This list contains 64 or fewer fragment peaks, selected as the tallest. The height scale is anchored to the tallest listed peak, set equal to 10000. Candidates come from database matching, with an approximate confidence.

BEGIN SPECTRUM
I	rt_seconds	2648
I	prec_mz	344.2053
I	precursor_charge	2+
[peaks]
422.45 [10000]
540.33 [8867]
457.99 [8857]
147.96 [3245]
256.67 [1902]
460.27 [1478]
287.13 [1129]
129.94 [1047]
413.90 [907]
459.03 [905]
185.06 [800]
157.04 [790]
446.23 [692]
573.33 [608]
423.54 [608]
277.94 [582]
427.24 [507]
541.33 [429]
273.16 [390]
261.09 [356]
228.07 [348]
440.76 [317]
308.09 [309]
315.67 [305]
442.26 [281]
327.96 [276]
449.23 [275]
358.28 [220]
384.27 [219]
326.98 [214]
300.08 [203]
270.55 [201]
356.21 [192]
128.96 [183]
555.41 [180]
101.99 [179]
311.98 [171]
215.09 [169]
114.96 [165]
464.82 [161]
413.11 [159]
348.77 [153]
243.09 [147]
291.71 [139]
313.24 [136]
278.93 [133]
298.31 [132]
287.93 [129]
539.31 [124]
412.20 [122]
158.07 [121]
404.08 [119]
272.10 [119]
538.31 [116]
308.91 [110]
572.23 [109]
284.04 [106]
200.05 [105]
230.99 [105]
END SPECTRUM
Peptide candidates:
1. GGIKAIE (confidence 0.99)
PTMs: none
Elemental formula: C30H54N8O10
Monoisotopic mass: 686.3963 Da
Measured neutral mass: 686.396 Da
Stretches of unproven order: K4-A5
Peak assignments: y(1) = 147.96 | y(2) = 261.09 | y(4) = 460.27 | y(5) = 573.33 | y(5)++ = 287.13 | y(6)++ = 315.67 | b(3) = 228.07 | b(5) = 427.24 | b(6) = 540.33 | y(1)-H2O = 129.94 | y(4)-H2O = 442.26 | b(6) iso1 = 541.33

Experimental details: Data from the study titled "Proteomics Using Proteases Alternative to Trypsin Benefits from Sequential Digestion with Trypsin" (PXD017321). Sample from Schizosaccharomyces pombe OY26. Recorded for this sample: strain: oy26; material: whole cell lysate; extract: in-gel digest with GluC. Proteins were subjected to digestion with Glu-C. The fragmentation method was CID, and the measurements were made on LTQ Orbitrap Elite. Expect fragment mass errors of up to 0.5 m/z.